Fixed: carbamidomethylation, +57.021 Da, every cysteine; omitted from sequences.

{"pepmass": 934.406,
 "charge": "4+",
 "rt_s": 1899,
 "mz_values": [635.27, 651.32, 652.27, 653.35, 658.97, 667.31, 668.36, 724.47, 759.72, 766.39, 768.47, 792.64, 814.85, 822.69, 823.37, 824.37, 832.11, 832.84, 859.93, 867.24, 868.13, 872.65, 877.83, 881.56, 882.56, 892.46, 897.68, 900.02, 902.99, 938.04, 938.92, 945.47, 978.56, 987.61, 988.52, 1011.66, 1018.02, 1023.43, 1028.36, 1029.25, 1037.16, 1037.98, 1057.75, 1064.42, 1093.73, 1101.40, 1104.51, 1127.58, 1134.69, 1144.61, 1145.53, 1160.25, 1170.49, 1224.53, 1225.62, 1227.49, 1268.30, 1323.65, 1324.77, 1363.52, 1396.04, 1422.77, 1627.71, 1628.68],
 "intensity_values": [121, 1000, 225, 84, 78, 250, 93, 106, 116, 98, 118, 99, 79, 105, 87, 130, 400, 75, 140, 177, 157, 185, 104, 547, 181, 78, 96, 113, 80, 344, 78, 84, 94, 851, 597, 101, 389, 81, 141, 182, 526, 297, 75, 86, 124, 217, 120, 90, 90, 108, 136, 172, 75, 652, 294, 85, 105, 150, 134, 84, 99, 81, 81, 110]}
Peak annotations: 651.32 is y6, 766.39 is y7 +N(+0.98), 938.04 is y16++, 987.61 is y17++ +V, 658.97 is y17+++, 1037.16 is y18++ +V, 1101.40 is y19++ +Q, 1144.61 is y20++ +S, 1224.53 is y21++ +C, 1268.30 is y22++ +S, 1396.04 is y25++ +TGP, 945.47 is b7, 724.47 is b12++, 832.11 is b14++ +SQ, 881.56 is b15++ +V, 824.37 is b21+++, 667.31 is b5-H2O, 652.27 is y6 13C, 668.36 is b5-H2O 13C
Rank 1: CVCKHPYTGPSCSQVVPVCRPNPCQN(+0.98)GATCSR (prob. 0.80)

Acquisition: In terms of species, the sample is from Homo sapiens. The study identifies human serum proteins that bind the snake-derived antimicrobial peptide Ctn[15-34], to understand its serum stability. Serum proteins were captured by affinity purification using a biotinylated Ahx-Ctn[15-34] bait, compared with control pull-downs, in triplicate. Protein cleavage by trypsin. Fragmentation was carried out by CID, with LTQ Orbitrap Velos as the instrument. Fragment m/z values are accurate only to about 0.5.